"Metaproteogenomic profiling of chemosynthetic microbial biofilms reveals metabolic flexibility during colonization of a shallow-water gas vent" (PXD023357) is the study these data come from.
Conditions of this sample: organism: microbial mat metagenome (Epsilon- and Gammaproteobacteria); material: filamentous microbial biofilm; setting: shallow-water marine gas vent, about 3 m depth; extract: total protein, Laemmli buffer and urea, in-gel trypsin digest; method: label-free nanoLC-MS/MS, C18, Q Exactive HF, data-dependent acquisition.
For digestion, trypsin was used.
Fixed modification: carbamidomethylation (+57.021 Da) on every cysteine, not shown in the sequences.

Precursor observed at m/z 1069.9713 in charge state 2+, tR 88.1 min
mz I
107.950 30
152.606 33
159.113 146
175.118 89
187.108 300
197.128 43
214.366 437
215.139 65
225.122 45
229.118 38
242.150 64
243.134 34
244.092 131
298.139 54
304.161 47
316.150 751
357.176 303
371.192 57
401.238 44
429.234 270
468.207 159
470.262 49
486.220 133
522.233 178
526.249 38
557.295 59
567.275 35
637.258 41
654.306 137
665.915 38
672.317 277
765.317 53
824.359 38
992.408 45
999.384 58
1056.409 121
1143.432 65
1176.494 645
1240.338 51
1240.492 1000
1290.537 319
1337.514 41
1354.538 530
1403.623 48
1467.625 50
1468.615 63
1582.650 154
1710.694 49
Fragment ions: 175.118 (y1 +R), 304.161 (y2 +E), 522.233 (y4 +SM), 637.258 (y5 +D), 765.317 (y6 +Q), 999.384 (y8 +SM[Oxidation]), 1056.409 (y9 +G), 1143.432 (y10 +S), 1240.492 (y11 +P), 1354.538 (y12 +N), 1467.625 (y13 +I), 1582.650 (y14 +D), 1710.694 (y15 +Q), 187.108 (b2 +SV), 316.150 (b3 +E), 429.234 (b4 +I), 557.295 (b5 +Q), 672.317 (b6 +D), 992.408 (y9-CH4SO), 1176.494 (y11-CH4SO), 1290.537 (y12-CH4SO), 1337.514 (y12-NH3), 1403.623 (y13-CH4SO), 298.139 (b3-H2O), 654.306 (b6-H2O), 159.113 (a2), 401.238 (a4), 215.139 (internal-EI-CO), 225.122 (internal-EI-H2O), 229.118 (internal-VE), 242.150 (internal-IQ), 243.134 (internal-EI), 244.092 (internal-QD), 357.176 (internal-IQD), 371.192 (internal-EIQ), 470.262 (internal-VEIQ), 486.220 (internal-EIQD)
Match: SVEIQDINPSGSM[Oxidation]QDSMER
Chance of being right: 99%
Alternative assignments: none close
Elemental formula: C84H139N25O36S2
Monoisotopic mass: 2137.9256 Da
Error: +1.1 ppm